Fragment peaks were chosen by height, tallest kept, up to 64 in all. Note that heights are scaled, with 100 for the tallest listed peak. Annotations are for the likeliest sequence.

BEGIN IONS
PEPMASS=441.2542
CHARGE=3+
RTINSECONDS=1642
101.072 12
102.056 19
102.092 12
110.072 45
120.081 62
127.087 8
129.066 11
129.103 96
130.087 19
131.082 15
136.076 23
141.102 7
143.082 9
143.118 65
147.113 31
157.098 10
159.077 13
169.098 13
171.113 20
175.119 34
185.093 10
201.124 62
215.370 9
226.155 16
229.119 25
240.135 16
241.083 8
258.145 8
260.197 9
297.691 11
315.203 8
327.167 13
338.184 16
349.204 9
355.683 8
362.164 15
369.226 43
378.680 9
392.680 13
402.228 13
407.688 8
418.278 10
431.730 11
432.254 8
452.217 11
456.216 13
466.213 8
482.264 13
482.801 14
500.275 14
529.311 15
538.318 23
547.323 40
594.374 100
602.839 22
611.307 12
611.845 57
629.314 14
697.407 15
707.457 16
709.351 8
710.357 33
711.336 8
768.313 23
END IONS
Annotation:
594.374 → y(5)
201.124 → a(2)
611.845 → y(10)++
369.226 → y(3)
547.323 → y(9)++
175.119 → y(1)
229.119 → b(2)
538.318 → y(9)-H2O++
602.839 → y(10)-H2O++
102.056 → immonium E
707.457 → y(6)
482.801 → y(8)++
500.275 → int(EEKL)
297.691 → y(5)++
418.278 → y(7)++
Possible peptides: {"VEEEKLPKPPR": 0.99}
Molecular formula: C59H100N16O18
Monoisotopic mass: 1320.7402 Da
Error: +0.5 ppm
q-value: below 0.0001
Species: Ectocarpus siliculosus
Precursor neutral mass: 1320.741 Da

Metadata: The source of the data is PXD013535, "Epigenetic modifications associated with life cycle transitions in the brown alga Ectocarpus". The biological source of the sample is Ectocarpus siliculosus. Experimental condition: strain: Ec32; material: histones from isolated nuclei; extract: acid-extracted histones, SDS-PAGE gel band, protease digest. Protein cleavage by trypsin. Mass spectrometer Q Exactive HF-X, fragmentation HCD.